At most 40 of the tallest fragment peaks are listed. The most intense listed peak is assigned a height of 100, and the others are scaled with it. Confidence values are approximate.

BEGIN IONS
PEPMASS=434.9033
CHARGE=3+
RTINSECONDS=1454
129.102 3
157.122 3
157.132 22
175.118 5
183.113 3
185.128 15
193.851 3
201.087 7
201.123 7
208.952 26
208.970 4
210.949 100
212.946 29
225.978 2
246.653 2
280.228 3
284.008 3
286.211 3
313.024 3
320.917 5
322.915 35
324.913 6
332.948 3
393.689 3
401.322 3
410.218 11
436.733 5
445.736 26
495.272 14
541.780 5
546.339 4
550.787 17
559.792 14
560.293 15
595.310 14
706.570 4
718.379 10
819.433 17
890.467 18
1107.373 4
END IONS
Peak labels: 175.118 = y1+ +R | 546.339 = y4+ +DKK | 718.379 = y6+ +GD | 819.433 = y7+ +T | 410.218 = y7++ | 890.467 = y8+ +A | 445.736 = y8++ | 495.272 = y9++ +V | 559.792 = y10++ +E | 595.310 = y11++ +A | 185.128 = b2+ +LA | 436.733 = y8-H2O++ | 550.787 = y10-H2O++ | 157.132 = a2+ | 201.087 = int AE | 560.293 = y10++ M+1
ID: LAEVATGDDKKR
How sure: 99%
Mods: none
Precursor mass error: -4.5 ppm
Explained intensity: 45%
Protein: 14-3-3 protein sigma (SFN, P31947)
Residues whose order the peaks leave open: G7-D8, D9-K11

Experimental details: The sample was prepared from Homo sapiens. Ions fragmented via HCD.